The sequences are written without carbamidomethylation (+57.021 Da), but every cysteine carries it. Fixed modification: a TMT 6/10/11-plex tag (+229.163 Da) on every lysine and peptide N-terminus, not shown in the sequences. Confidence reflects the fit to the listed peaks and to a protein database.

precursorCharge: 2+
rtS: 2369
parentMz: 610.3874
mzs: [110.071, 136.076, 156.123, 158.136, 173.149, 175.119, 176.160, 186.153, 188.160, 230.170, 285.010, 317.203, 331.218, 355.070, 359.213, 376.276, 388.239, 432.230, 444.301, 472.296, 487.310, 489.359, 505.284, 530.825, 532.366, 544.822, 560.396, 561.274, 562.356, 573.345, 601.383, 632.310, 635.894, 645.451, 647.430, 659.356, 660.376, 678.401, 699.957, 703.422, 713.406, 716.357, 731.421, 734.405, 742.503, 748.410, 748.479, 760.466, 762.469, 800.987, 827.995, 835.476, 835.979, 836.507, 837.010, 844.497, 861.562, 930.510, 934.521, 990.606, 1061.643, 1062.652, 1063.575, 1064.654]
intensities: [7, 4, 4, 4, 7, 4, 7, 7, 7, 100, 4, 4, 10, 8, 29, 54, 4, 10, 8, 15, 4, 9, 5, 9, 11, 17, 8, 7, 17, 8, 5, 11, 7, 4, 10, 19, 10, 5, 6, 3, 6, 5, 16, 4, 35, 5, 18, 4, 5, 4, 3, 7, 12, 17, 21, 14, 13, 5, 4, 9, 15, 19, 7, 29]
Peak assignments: y1 (376.276), y2 (489.359), y3 (560.396), y4 (647.430), y5 (748.479), y6 (861.562), b1 (359.213), b2 (472.296), b3 (573.345), b4 (660.376), b5 (731.421), b6 (844.497), b5-H2O (713.406), a1 (331.218), a2 (444.301), a5 (703.422), prec-H2O^2 (601.383), whole tag (230.170)
Putative IDs: {"EITSAIK": "confident"}
PTMs: only the fixed ones
Mass error: +1.1 ppm
Bond coverage: 6 of 6
From protein: Methylmalonyl-CoA mutase, mitochondrial (Mmut, P16332)
Position in protein: 594-600
Organism: Mus musculus
Precursor neutral mass: 1218.760 Da
Order taken from the database: none

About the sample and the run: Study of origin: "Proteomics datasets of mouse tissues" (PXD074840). Sample organism: Mus musculus. The sample: strain: C57BL/6N; sex: male and female mixed in TMT set. Cleaved with trypsin. Note that the data were acquired on Orbitrap Exploris 240 with HCD fragmentation.